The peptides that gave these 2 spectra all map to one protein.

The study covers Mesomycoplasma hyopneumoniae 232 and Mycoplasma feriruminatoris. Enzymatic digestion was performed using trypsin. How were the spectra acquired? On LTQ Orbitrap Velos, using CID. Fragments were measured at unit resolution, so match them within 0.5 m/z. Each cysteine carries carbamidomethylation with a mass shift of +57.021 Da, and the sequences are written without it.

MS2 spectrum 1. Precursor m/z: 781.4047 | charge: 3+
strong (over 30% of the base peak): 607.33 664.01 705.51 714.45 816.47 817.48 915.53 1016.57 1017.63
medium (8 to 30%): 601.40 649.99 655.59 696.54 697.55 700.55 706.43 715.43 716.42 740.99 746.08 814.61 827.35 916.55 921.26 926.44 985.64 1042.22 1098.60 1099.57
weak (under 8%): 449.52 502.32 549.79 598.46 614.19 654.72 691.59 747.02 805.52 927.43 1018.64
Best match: YGNNHQIVGDDLTVTNVEILK, probability 99%
Ion assignments: 502.32 is y4; 549.79 is b10++; 598.46 is b11-H2O++; 601.40 is y5; 607.33 is b11++; 654.72 is b12-H2O++; 664.01 is b12++; 705.51 is b13-H2O++; 714.45 is b13++; 715.43 is y6; 716.42 is y6 13C; 805.52 is b15-H2O++; 814.61 is b15++; 816.47 is y7; 817.48 is y7 13C; 827.35 is b7; 915.53 is y8; 916.55 is y8 13C; 921.26 is b17++; 926.44 is b8; 927.43 is b8 13C; 985.64 is b18++; 1016.57 is y9; 1017.63 is y9 13C; 1042.22 is b19++; 1098.60 is b20++ or b10

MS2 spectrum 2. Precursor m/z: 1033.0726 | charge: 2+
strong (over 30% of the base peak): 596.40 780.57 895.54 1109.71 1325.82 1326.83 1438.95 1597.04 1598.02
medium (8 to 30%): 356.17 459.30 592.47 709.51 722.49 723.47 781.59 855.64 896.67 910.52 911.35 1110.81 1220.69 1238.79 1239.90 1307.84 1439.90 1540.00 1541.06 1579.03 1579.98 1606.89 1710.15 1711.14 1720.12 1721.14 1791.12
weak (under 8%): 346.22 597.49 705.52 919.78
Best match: LNQIGTLSETLDAIHLAQK, probability 99%
Ion assignments: 346.22 is y3; 356.17 is b3; 459.30 is y4; 596.40 is y5; 597.49 is y5 13C; 709.51 is y6; 722.49 is b7-H2O; 723.47 is b7-NH3; 780.57 is y7; 781.59 is y7 13C; 855.64 is y16++; 895.54 is y8; 896.67 is y8 13C; 919.78 is y17++; 1109.71 is y10; 1110.81 is y10 13C; 1220.69 is y11-H2O; 1238.79 is y11; 1239.90 is y11 13C; 1307.84 is y12-H2O; 1325.82 is y12; 1326.83 is y12 13C; 1438.95 is y13; 1439.90 is y13 13C; 1540.00 is y14; 1541.06 is y14 13C; 1579.03 is y15-H2O or a15; 1597.04 is y15; 1598.02 is y15 13C; 1606.89 is b15; 1710.15 is y16; 1711.14 is y16 13C; 1720.12 is b16; 1721.14 is b16 13C; 1791.12 is b17

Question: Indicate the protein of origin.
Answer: Enolase (eno, Q601S2, Mesomycoplasma hyopneumoniae).

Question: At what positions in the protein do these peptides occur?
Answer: YGNNHQIVGDDLTVTNVEILK (325-345), LNQIGTLSETLDAIHLAQK (360-378).

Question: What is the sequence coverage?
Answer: Coverage: 40 of 452 residues, 9%.